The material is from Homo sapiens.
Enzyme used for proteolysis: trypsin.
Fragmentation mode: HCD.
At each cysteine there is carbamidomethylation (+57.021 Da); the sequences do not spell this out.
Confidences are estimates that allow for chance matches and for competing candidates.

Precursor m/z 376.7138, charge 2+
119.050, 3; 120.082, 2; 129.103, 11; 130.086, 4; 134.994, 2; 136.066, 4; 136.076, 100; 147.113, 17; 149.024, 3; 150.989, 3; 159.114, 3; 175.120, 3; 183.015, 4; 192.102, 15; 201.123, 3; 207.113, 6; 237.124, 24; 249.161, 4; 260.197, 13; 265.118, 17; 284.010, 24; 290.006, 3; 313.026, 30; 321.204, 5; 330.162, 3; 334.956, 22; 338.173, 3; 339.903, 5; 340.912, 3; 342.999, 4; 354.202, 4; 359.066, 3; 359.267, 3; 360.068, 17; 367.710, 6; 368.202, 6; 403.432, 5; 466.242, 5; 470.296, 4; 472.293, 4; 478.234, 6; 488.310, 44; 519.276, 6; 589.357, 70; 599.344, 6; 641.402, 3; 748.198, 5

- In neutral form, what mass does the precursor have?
  The value is 751.413 Da, the product of (m/z − 1.00728) and 2.

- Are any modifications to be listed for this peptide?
  Nope.

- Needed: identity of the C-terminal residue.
  Lysine (K).

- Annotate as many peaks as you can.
  147.11 (y1 +K); 260.20 (y2 +L); 359.27 (y3 +V); 488.31 (y4 +E); 589.36 (y5 +T); 265.12 (b2 +YT); 129.10 (y1-H2O); 130.09 (y1-NH3); 470.30 (y4-H2O); 237.12 (a2); 367.71 (parent-H2O++); 368.20 (parent-NH3++); 136.08 (imm(Y))

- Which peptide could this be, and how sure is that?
  1. YTEVLK (99%)

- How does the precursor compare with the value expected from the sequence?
  The error is +1.9 ppm, given a calculated m/z of 376.7131.

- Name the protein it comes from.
  Large ribosomal subunit protein uL13 (RPL13A, P40429), residues 192 to 197 (shared; other genes: 2).

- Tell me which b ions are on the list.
  b2.

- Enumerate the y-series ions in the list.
  y1, y2, y3, y4 and y5.